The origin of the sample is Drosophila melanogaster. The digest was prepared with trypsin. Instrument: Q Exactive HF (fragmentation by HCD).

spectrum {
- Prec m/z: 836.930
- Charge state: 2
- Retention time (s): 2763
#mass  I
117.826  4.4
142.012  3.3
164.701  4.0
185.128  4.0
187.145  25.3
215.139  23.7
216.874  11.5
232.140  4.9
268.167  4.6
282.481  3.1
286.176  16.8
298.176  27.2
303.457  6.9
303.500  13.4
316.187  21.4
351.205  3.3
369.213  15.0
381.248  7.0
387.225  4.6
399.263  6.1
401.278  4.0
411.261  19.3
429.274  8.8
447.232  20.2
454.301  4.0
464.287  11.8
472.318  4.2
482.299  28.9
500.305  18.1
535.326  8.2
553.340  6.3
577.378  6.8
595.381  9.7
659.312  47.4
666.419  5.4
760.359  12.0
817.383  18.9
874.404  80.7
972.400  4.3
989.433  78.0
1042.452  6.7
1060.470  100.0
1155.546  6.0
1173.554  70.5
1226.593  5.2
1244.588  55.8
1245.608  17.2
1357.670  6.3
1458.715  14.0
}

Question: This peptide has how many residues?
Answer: It has 17 residues.

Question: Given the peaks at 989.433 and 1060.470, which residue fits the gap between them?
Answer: Observed 71.037, residue mass 71.037, matched to alanine (A).

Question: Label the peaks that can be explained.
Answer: 232.14 y2+ +GR; 447.23 y4+ +NT; 659.31 y6+ +PD; 760.36 y7+ +T; 817.38 y8+ +G; 874.40 y9+ +G; 989.43 y10+ +D; 1060.47 y11+ +A; 1173.55 y12+ +L; 1244.59 y13+ +A; 1357.67 y14+ +I; 1458.72 y15+ +T; 215.14 b2+ +TI; 316.19 b3+ +T; 429.27 b4+ +I; 500.31 b5+ +A; 972.40 y10-NH3+; 1042.45 y11-H2O+; 1155.55 y12-H2O+; 1226.59 y13-H2O+; 298.18 b3-H2O+; 411.26 b4-H2O+; 482.30 b5-H2O+; 595.38 b6-H2O+; 666.42 b7-H2O+; 187.15 a2+; 401.28 a4+; 472.32 a5+; 185.13 internal-IA; 268.17 internal-TIA-H2O; 286.18 internal-TIA; 399.26 internal-ITIA

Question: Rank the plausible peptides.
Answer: TITIALADGGTPDNTGR (0.99)